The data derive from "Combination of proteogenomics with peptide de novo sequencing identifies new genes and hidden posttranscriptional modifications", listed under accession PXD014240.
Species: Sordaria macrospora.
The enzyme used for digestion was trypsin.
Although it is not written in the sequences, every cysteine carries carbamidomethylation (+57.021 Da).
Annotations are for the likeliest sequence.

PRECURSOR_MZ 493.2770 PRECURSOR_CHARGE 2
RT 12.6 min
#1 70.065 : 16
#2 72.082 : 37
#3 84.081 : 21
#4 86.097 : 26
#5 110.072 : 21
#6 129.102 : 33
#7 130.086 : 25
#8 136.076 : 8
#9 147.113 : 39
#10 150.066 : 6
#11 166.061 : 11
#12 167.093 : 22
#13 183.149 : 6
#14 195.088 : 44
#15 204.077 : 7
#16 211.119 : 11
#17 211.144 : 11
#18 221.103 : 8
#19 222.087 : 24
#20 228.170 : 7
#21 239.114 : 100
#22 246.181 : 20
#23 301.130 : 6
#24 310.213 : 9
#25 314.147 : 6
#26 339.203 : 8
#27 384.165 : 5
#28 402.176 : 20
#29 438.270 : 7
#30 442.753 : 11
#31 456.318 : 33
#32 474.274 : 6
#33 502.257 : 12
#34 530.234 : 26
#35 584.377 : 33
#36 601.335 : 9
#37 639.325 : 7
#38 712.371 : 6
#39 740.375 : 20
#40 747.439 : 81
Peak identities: y1 +K 147.11, y2 +V 246.18, y4 +PL 456.32, y6 +GA 584.38, y7 +Y 747.44, y8^2+ +H 442.75, b2 +TH 239.11, b3 +Y 402.18, b5 +GA 530.23, b6^2+ +P 314.15, b7 +L 740.38, y1-H2O 129.10, y1-NH3 130.09, y2-H2O 228.17, b2-H2O 221.10, b3-H2O 384.17, a2 211.12, internal-PL-CO 183.15, internal-PL 211.14, internal-HY 301.13, internal-PLV 310.21, internal-GAPL 339.20, imm P 70.07, imm V 72.08, imm K-NH3 84.08, imm L/I 86.10, imm H 110.07, imm Y 136.08
Leading candidate: THYGAPLVK
Chance of being right: 99%
Other contenders: none
Mods: none
Formula: C46H72N12O12
Calculated monoisotopic mass: 984.5393 Da
Bond coverage: 7 of 8
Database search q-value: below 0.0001
Protein's organism: Sordaria macrospora
Precursor neutral mass: 984.539 Da
Cleavage: one end was not made by the enzyme
Order not shown by the fragments: G4-A5